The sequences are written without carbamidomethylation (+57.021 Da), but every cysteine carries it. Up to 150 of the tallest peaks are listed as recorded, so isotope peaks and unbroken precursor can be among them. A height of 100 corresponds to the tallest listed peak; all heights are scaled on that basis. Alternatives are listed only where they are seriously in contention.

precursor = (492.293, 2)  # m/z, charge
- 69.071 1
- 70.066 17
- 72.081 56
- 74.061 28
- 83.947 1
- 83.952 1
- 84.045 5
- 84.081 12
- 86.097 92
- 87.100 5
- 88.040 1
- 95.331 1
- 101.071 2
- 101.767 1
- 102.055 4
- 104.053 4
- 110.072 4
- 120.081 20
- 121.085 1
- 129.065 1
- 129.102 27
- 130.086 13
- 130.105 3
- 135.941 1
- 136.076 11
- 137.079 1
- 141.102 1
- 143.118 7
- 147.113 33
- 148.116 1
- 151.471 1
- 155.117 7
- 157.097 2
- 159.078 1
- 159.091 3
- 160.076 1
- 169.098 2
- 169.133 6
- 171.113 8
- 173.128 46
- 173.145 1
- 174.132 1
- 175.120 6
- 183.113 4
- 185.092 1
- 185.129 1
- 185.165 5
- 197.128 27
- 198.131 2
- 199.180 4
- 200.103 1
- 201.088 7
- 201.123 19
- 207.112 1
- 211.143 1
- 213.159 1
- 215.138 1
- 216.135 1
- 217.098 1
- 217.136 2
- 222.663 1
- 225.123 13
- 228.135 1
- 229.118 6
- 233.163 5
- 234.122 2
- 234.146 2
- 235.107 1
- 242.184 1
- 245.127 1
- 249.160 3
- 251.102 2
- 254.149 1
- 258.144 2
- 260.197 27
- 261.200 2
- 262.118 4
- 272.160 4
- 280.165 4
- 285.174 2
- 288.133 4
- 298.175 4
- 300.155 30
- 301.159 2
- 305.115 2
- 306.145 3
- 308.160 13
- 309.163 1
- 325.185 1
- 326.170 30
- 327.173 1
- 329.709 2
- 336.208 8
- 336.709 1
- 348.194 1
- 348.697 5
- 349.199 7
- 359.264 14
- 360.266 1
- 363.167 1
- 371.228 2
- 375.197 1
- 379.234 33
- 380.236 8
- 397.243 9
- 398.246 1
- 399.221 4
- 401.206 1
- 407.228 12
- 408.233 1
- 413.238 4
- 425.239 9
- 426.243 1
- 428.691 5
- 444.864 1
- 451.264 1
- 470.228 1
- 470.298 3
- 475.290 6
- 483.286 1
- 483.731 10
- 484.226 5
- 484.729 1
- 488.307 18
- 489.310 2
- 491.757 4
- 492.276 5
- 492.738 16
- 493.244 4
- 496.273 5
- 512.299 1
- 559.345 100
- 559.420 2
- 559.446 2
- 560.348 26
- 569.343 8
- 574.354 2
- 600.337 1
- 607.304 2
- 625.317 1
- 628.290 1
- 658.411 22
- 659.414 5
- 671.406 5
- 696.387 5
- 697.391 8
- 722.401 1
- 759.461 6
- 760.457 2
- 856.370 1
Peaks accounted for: 72.081 = imm(V); 74.061 = imm(T); 84.045 = a1; 84.081 = imm(K-17); 86.097 = imm(L/I); 87.100 = imm(L/I) iso1; 101.071 = imm(Q); 102.055 = imm(E); 129.102 = y1-18; 130.086 = y1-17; 130.105 = y1-18 iso1; 143.118 = internal VA-28; 147.113 = y1; 148.116 = y1 iso1; 171.113 = internal VA; 173.128 = internal TV-28; 174.132 = internal TV-28 iso1; 183.113 = internal TV-18; 185.165 = internal VI-28; 197.128 = a2; 198.131 = a2 iso1; 201.088 = internal AE; 201.123 = internal TV; 207.112 = b2-18; 213.159 = internal VI; 215.138 = internal LT; 225.123 = b2; 229.118 = internal EV; 242.184 = y2-18; 254.149 = internal TVA-18; 260.197 = y2; 261.200 = y2 iso1; 272.160 = internal TVA; 298.175 = a3; 300.155 = internal VAE; 301.159 = internal VAE iso1; 308.160 = b3-18; 309.163 = b3-18 iso1; 326.170 = b3; 327.173 = b3 iso1; 329.709 = y6^2; 359.264 = y3; 360.266 = y3 iso1; 371.228 = y7-18^2; 397.243 = a4; 398.246 = a4 iso1; 399.221 = internal VAEV; 407.228 = b4-18; 408.233 = b4-18 iso1; 413.238 = internal AEVI; 425.239 = b4; 426.243 = b4 iso1; 470.298 = y4-18; 483.286 = precursor-18^2; 488.307 = y4; 489.310 = y4 iso1; 496.273 = b5; 559.345 = y5; 560.348 = y5 iso1; 607.304 = b6-18; 625.317 = b6; 658.411 = y6; 659.414 = y6 iso1; 759.461 = y7
Leading candidate: [Gln->pyro-Glu]-QLTVAEVIK (prob. 99%)
Elemental formula: C45H78N10O14
Monoisotopic mass: 982.5699 Da
Explained intensity: 72%
Cleavages seen: 7 of 8
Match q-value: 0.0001
Species: Psylliodes chrysocephalus

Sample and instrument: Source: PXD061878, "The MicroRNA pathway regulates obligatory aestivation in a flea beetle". The sample was obtained from Psylliodes chrysocephalus. Recorded for this sample: material: whole body, adult females (pool of 4). Digestion was done with trypsin. MS/MS on Q Exactive, fragmentation by HCD.